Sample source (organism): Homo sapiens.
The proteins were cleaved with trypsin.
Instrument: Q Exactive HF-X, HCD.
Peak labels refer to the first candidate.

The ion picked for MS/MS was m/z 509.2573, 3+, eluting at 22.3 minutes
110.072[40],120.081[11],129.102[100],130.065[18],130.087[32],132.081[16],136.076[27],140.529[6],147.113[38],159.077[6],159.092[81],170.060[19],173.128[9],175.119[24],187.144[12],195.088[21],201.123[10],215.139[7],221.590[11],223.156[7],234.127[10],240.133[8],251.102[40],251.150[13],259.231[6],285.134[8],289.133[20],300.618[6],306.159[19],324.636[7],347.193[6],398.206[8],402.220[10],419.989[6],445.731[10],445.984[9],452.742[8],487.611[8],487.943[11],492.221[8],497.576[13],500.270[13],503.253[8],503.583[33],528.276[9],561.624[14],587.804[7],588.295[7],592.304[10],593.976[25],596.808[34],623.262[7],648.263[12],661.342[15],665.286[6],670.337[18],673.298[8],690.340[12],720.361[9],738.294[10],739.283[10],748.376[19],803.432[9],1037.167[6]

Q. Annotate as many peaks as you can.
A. [(147.113, "y1 +K"), (347.193, "y3 +AE"), (661.342, "y6 +GKE"), (748.376, "y7 +S"), (528.276, "y10^2+ +GHL"), (596.808, "y11^2+ +H"), (398.206, "y11^3+"), (670.337, "y12^2+ +F"), (665.286, "b5"), (690.340, "b12^2+"), (129.102, "y1-H2O"), (130.087, "y1-NH3"), (587.804, "y11-H2O^2+"), (588.295, "y11-NH3^2+"), (306.159, "a2"), (503.253, "p-H2O^3+"), (503.583, "p-NH3^3+"), (110.072, "imm H"), (120.081, "imm F"), (159.092, "imm W")]

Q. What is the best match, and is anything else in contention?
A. WFHGHLSGKEAEK (99%)